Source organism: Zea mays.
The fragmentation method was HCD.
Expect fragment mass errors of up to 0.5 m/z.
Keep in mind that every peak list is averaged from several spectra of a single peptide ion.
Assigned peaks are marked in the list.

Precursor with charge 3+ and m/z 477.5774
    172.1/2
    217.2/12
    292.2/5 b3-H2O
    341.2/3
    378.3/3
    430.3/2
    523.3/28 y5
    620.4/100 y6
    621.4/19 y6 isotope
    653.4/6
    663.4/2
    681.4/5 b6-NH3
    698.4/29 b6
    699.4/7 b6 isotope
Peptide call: GHDFQLLPFGSGR
Probability: 90%
Modified residues: none | Formula: C65H95N19O18 | Share of listed intensity explained: 87% | Cleavages seen: 3 of 12 | Order taken from the database: G1-L6, F9-R13